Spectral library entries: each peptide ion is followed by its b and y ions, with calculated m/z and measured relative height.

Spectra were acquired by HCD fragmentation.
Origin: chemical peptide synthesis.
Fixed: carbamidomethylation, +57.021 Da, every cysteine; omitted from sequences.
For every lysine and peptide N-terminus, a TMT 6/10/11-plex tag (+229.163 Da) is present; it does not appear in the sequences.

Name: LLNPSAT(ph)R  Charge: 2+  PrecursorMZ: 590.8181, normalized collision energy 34
175.119,76[y1]  343.254,54[b1]  456.338,41[b2]  570.381,100[b3]  667.434,4[b4]  754.466,22[b5]  825.503,15[b6]  1006.517,6[b7]

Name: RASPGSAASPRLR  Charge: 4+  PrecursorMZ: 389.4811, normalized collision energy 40
175.119,100[y1]  193.639,16[b1 2+]  271.182,14[y4 2+]  272.674,5[b3 2+]  288.203,11[y2]  349.711,15[b5 2+]  350.217,16[y6 2+]  385.735,12[y7 2+]
393.227,43[b6 2+]  428.746,33[b7 2+]  429.251,32[y8 2+]  457.762,40[y9 2+]  464.264,13[b8 2+]  506.288,21[y10 2+]  541.357,5[y4]  699.426,4[y6]
785.447,9[b6]  856.484,5[b7]

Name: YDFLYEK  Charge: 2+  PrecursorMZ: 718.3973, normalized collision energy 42
376.276,37[y1]  393.234,21[b1]  505.318,19[y2]  508.260,100[b2]  655.329,35[b3]  668.382,18[y3]  768.413,19[b4]  781.466,6[y4]
928.534,6[y5]  931.476,5[b5]  1043.561,3[y6]  1060.519,3[b6]

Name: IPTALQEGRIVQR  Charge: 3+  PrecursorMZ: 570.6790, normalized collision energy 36
175.119,28[y1]  303.178,3[y2]  343.254,39[b1]  364.730,24[y6 2+]  402.246,5[y3]  429.251,1[y7 2+]  493.281,1[y8 2+]  515.330,8[y4]
541.355,6[b3]  549.823,2[y9 2+]  585.341,3[y10 2+]  598.353,7[b9 2+]  612.392,31[b4]  635.865,4[y11 2+]  654.896,5[b10 2+]  684.391,100[y12 2+]
704.430,8[b11 2+]  725.476,13[b5]  728.453,2[y6]  768.459,15[b12 2+]  982.577,5[b7]  985.554,2[y8]

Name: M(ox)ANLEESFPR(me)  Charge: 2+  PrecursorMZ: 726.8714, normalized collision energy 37
189.135,58[y1]  286.187,65[y2]  377.206,25[b1]  433.256,22[y3]  448.243,9[b2]  503.254,7[y8 2+]  520.288,100[y4]  562.286,20[b3]
649.330,56[y5]  675.370,20[b4]  778.373,30[y6]  804.412,16[b5]  891.457,20[y7]  933.455,10[b6]  1005.500,36[y8]  1020.487,19[b7]
1076.537,84[y9]  1167.555,7[b8]